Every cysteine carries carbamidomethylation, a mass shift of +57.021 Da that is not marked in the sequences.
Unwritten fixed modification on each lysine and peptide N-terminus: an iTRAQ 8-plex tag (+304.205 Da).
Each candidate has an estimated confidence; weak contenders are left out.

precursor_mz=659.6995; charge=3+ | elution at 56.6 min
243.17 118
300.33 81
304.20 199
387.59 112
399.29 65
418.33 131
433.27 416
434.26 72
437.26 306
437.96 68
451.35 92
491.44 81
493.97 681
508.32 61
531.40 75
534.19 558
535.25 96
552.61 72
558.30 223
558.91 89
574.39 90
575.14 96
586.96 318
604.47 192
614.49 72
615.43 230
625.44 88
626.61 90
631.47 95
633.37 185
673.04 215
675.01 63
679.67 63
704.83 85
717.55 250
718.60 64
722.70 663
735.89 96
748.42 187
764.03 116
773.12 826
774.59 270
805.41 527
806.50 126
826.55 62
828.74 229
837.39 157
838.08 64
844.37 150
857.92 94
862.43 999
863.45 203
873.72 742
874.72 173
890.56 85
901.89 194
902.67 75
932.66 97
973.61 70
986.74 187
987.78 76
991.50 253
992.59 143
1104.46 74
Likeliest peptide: SVIIGVIEGGDVTEER - very strong
PTMs: only the fixed ones
Elemental formula: C78[13C]7H145N22[15N]O30
Calculated monoisotopic mass: 1976.0733 Da
Cleavages seen: 13 of 15
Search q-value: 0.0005
Ion assignments: y2 = 304.20; y3 = 433.27; y3+i = 434.26; b2 = 491.44; b7^2 = 493.97; y4 = 534.19; y4+i = 535.25; b8^2 = 558.30; b9^2 = 586.96; b3 = 604.47; b10^2 or y5-H2O = 615.43; y5 = 633.37; b11^2 = 673.04; b4 = 717.55; b4+i = 718.60; b12^2 = 722.70; y6 = 748.42; b13-H2O^2 = 764.03; b13^2 = 773.12; b5 = 774.59; y7 = 805.41; y7+i = 806.50; b14-H2O^2 = 828.74; b14^2 = 837.39; y8 = 862.43; y8+i = 863.45; b6 = 873.72; b6+i = 874.72; b7 = 986.74; b7+i = 987.78; y9 = 991.50; y9+i = 992.59; y10 = 1104.46

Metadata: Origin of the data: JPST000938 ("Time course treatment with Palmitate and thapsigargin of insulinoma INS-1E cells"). Sample organism: Rattus rattus. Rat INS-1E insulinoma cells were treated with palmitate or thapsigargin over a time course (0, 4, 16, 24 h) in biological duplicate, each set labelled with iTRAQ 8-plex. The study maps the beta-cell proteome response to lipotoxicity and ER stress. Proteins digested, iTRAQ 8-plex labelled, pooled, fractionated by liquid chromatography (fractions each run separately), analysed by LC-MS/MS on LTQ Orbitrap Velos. The sample: material: INS-1E insulinoma cells; strain: INS-1E. The proteins were cleaved with trypsin. Instrument: LTQ Orbitrap Velos (fragmentation by CID). The fragment scans are low resolution (about ±0.5 m/z).